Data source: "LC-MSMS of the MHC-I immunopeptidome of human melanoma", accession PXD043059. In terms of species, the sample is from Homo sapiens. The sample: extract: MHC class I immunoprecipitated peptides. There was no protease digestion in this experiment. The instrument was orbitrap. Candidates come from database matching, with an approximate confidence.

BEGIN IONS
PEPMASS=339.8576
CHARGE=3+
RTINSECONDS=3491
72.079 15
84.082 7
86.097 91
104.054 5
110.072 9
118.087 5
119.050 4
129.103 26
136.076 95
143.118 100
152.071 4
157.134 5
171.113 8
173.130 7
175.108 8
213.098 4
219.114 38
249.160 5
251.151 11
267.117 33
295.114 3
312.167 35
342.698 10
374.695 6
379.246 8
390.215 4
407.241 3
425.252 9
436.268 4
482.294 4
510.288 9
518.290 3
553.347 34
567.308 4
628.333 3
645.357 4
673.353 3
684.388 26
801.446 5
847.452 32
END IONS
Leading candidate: GLYMKLHGV
Match confidence: 99%
Molecular formula: C47H76N12O11S; Theoretical neutral mass: 1016.5477 Da; Matched intensity: 81%; Cleavages seen: 7 of 8; Measured neutral mass: 1016.551 Da; Order not shown by the fragments: G1-L2
Identified fragments:
72.079	Imm-V
84.082	Imm-K-17
86.097	Imm-L/I
104.054	Imm-M
110.072	Imm-H
118.087	y1
136.076	Imm-Y
143.118	a2
171.113	b2
175.108	y2
251.151	LH internal
267.117	YM-28 internal
295.114	YM internal
312.167	y3
342.698	y6^2
379.246	KLH internal
407.241	y4-18
425.252	y4
436.268	KLHG internal
510.288	MKLH internal
553.347	y5
684.388	y6
847.452	y7